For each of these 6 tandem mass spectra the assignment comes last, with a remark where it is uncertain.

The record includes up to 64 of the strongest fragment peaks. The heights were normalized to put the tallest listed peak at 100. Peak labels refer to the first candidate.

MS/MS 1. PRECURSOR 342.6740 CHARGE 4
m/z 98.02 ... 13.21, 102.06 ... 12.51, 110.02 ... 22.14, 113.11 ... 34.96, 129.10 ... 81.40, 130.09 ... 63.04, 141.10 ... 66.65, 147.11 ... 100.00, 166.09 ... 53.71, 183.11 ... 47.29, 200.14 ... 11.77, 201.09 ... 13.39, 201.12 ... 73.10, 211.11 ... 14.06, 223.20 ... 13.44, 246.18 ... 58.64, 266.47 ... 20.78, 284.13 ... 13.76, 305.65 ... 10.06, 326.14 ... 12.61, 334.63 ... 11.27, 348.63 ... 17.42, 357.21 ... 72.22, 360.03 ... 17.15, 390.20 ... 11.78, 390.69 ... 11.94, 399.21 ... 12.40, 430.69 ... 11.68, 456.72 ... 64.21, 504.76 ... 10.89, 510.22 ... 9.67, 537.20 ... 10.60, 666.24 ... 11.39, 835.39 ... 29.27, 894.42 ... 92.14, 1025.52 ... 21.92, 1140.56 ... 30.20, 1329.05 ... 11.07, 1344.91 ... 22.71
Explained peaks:
imm E: 102.06
y1-H2O: 129.10
y1-NH3: 130.09
y1: 147.11
internal-SI-H2O: 183.11
a2: 200.14
internal-AE: 201.09
internal-SI: 201.12
b2-NH3: 211.11
y2: 246.18
b3-NH3: 326.14
y3-H2O: 357.21
y8^2+: 456.72
y9-NH3^2+: 504.76
y8-H2O: 894.42
y9: 1025.52
y10: 1140.56
Putative IDs:
1) NLDLDSIIAEVK and a calcium ion in place of two protons (+37.947 Da), position not fixed by the fragments (40%)
2) something unlisted (60%)

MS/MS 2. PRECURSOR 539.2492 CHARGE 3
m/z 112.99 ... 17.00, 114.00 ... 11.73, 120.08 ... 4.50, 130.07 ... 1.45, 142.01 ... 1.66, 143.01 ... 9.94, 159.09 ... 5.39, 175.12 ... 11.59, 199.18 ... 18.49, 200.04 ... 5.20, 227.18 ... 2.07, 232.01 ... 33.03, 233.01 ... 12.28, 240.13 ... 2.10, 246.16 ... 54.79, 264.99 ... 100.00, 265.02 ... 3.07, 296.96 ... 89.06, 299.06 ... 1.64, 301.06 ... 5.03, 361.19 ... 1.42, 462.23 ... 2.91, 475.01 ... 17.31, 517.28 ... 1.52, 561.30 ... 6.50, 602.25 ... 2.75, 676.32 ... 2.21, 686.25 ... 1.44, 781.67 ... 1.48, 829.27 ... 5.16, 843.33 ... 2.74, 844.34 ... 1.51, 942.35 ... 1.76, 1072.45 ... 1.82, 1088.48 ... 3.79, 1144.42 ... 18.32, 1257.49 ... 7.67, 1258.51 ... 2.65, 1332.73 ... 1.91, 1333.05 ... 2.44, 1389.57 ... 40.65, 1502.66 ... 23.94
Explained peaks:
imm F: 120.08
imm W: 159.09
y1: 175.12
a2: 199.18
b2: 227.18
y2: 246.16
y3: 361.19
y4: 462.23
y5: 561.30
y10^2+: 602.25
y9: 1088.48
y12: 1389.57
y13: 1502.66
Putative IDs:
1) ILADDFGWDVTDAR + a sodium ion in place of a proton (+21.982 Da) (site open) (90%)
Species: Verticillium dahliae

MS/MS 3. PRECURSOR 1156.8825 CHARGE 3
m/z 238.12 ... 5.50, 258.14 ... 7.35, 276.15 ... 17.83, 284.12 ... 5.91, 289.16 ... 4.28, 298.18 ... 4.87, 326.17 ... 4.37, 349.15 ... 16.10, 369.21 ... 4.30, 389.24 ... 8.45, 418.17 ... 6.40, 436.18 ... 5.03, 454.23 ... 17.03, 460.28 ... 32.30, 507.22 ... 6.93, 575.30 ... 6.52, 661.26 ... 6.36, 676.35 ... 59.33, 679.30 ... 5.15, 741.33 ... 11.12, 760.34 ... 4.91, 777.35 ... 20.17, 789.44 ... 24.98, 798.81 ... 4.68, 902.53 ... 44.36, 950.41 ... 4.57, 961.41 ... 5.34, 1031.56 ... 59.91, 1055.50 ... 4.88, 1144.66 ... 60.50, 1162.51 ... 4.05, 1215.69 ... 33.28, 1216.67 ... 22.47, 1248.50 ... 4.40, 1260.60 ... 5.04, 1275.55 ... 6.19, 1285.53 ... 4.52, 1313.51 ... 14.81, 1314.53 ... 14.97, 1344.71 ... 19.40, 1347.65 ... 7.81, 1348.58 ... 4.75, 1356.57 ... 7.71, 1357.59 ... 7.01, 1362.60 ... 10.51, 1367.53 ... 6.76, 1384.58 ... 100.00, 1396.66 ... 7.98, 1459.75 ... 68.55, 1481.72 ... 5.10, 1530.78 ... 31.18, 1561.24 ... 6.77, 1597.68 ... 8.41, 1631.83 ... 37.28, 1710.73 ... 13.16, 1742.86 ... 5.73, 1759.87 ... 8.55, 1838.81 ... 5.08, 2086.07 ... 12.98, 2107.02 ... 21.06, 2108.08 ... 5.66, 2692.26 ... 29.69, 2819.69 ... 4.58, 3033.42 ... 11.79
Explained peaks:
y2-H2O: 258.14
y2: 276.15
b3: 349.15
y3: 389.24
b4-H2O: 418.17
b4: 436.18
y4: 460.28
b5: 507.22
y5: 575.30
b7-NH3: 661.26
y6: 676.35
b8-NH3: 760.34
b8: 777.35
y7: 789.44
y8: 902.53
y9: 1031.56
y10: 1144.66
y11: 1215.69
y24^2+: 1260.60
y12: 1344.71
b15: 1362.60
y13: 1459.75
y29^2+: 1481.72
y14: 1530.78
y15: 1631.83
y16-NH3: 1742.86
y16: 1759.87
y19: 2107.02
y26: 2692.26
y30: 3033.42
Putative IDs:
1) YGQSAGNVGDEGGVAPDIQTADEALELITDAIEK + a sodium ion in place of a proton (+21.982 Da) (site open) (90%)
Species: Verticillium dahliae

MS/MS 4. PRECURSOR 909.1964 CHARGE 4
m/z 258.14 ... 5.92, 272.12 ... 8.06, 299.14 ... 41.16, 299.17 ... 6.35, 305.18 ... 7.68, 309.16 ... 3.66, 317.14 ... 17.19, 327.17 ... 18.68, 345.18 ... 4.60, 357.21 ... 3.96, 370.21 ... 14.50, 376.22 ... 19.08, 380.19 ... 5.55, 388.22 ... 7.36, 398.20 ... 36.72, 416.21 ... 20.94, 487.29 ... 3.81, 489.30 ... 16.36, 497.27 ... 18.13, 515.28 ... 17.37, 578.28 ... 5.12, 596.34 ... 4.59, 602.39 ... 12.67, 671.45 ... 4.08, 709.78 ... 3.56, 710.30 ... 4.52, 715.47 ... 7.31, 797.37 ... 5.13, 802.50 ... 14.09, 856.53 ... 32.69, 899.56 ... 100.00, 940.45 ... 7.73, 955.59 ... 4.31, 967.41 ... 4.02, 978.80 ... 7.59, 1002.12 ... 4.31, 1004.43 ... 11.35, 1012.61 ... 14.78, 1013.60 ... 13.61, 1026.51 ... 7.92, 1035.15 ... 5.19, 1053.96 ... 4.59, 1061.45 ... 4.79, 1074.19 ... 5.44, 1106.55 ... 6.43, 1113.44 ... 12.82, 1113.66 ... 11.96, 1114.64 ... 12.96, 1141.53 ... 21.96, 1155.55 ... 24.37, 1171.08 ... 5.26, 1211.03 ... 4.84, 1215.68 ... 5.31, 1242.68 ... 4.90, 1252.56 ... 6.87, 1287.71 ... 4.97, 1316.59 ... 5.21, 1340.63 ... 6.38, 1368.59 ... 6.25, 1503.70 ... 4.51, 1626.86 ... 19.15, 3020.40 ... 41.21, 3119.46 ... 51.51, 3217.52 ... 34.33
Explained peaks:
internal-GTV: 258.14
b4-H2O: 299.14
internal-IGQ: 299.17
y3: 305.18
b4: 317.14
internal-SGTV: 345.18
internal-GTVV: 357.21
y4: 376.22
a5: 388.22
b5-H2O: 398.20
b5: 416.21
a6: 487.29
y5: 489.30
b6-H2O: 497.27
b6: 515.28
b7-H2O: 596.34
y6: 602.39
y7: 715.47
y8: 802.50
y9: 899.56
b20^2+: 1004.43
y10: 1013.60
y32^3+: 1106.55
b12: 1113.44
y11: 1114.64
y12: 1215.68
y16: 1626.86
y29: 3020.40
y30: 3119.46
Putative IDs:
1) ASGTVVVSDSGDFASIGQYKPQDATTNPSLILAASK + a calcium ion in place of two protons (+37.947 Da) (site open) (40%)
2) something unlisted (60%)

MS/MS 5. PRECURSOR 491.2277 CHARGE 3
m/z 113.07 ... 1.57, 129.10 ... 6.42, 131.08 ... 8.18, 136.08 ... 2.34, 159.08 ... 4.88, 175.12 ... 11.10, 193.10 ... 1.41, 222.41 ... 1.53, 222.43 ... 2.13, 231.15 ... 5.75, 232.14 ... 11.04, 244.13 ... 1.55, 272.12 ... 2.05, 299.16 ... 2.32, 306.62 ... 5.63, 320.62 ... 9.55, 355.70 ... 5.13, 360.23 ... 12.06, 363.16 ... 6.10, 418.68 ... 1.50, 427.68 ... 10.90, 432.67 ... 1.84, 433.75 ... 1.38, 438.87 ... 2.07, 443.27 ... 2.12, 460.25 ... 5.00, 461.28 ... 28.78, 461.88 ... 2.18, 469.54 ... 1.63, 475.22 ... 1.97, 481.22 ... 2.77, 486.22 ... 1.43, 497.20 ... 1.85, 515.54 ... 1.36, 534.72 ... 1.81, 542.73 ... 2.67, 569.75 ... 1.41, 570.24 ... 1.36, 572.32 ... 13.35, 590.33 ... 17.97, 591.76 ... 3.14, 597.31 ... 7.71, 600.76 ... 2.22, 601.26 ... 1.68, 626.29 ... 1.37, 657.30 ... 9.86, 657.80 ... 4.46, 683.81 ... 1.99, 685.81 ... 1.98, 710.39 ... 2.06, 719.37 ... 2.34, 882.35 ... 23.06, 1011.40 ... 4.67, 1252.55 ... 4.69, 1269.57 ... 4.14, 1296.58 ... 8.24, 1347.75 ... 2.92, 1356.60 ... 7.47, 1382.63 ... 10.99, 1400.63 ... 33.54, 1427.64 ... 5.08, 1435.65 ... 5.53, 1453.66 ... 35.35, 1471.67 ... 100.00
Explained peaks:
a2: 131.08
b2: 159.08
y1: 175.12
y4^2+: 231.15
y2: 232.14
y3: 360.23
y4-H2O: 443.27
y8^2+: 460.25
y4: 461.28
y5-H2O: 572.32
y5: 590.33
y10-H2O^2+: 591.76
y10^2+: 600.76
y11^2+: 657.30
y6: 719.37
b8: 882.35
b9: 1011.40
y11-NH3: 1296.58
y12-H2O: 1382.63
y12: 1400.63
precursor: 1471.67
Putative IDs:
1) ASLENSLEETKGR and a calcium ion in place of two protons (+37.947 Da), position not fixed by the fragments (90%)

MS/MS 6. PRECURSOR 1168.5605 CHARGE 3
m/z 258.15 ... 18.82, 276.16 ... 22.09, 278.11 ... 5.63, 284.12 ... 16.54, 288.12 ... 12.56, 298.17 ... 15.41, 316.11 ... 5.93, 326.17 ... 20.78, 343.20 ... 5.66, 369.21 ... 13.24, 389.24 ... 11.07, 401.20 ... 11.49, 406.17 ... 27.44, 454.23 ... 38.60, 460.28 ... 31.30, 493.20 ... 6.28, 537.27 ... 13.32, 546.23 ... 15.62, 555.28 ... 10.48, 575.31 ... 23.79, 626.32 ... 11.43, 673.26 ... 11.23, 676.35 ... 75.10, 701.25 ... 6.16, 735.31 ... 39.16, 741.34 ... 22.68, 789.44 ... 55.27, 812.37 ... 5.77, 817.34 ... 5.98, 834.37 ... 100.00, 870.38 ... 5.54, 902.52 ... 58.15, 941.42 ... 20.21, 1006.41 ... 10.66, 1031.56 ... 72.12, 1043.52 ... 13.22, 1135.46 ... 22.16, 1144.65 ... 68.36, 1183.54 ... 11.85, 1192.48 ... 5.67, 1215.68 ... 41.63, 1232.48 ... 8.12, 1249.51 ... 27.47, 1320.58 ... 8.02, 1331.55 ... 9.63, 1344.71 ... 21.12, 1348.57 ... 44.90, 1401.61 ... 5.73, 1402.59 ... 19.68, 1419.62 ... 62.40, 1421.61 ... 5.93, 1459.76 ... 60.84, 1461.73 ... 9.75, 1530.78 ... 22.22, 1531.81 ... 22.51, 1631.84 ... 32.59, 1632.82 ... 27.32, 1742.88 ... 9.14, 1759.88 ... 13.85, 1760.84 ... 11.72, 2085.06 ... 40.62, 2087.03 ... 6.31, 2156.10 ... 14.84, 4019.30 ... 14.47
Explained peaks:
y2-H2O: 258.15
y2: 276.16
b2: 278.11
internal-APD: 284.12
internal-TAD: 288.12
internal-ADE: 316.11
internal-PDI: 326.17
internal-IQT: 343.20
y3: 389.24
internal-ITDA: 401.20
b3: 406.17
internal-PDIQ: 454.23
y4: 460.28
b4: 493.20
b5-H2O: 546.23
internal-PDIQT: 555.28
y5: 575.31
internal-PDIQTA: 626.32
y6: 676.35
b7: 735.31
y7: 789.44
b8-NH3: 817.34
b8: 834.37
y8: 902.52
b10: 1006.41
y9: 1031.56
b11: 1135.46
y10: 1144.65
b12: 1192.48
y11: 1215.68
b13-NH3: 1232.48
b13: 1249.51
a14: 1320.58
b14-NH3: 1331.55
y12: 1344.71
b14: 1348.57
b15-H2O: 1401.61
b15-NH3: 1402.59
b15: 1419.62
y13: 1459.76
y29-H2O^2+: 1461.73
y14: 1530.78
y15: 1631.84
y16-NH3: 1742.88
y16: 1759.88
y19: 2085.06
y20: 2156.10
Putative IDs:
1) (cam)-YGQSAGNVGDEGGVAPDIQTADEALELITDAIEK (30%)
2) something unlisted (70%)

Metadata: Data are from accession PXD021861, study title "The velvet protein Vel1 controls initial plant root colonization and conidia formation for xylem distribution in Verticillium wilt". The biological material was derived from Verticillium dahliae JR2. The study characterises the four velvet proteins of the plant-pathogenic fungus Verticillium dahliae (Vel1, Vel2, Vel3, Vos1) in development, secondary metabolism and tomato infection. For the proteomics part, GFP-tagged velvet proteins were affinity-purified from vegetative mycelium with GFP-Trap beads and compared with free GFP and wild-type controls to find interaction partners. The digestion used trypsin. Measured on Q Exactive HF. Where isotope peaks gave a fragment's charge, it was converted to its singly charged m/z.